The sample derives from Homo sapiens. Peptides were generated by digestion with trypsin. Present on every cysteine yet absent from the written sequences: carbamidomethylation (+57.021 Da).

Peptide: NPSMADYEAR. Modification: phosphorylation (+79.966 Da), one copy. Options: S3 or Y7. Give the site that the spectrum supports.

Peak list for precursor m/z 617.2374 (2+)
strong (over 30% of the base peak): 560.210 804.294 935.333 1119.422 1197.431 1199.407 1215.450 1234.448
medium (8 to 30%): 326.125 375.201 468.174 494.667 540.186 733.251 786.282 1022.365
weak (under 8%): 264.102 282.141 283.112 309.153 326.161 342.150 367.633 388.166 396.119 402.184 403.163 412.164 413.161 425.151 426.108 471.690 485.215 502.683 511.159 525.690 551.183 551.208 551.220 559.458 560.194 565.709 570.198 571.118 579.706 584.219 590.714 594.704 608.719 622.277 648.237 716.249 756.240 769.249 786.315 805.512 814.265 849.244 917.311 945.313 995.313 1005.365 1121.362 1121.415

The modification resides on Y7; written in full, NPSMADY(+79.97)EAR. There is a fit between y5 at 733.251, y6 at 804.294 and y7 at 935.333 and Y7, and none between y5 at 733.251, y6 at 804.294 and y7 at 935.333 and S3.

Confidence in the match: firm, 99%
Ions assigned:
- y3, 375.201
- b4-H2O, 412.164
- y7++, 468.174
- y8-H2O++, 502.683
- y9-H2O++, 551.208
- y9++, 560.210
- precursor-NH3++, 608.719
- y5, 733.251
- y6-H2O, 786.282
- y6, 804.294
- y7-H2O, 917.311
- y7, 935.333
- y8, 1022.365
- y9, 1119.422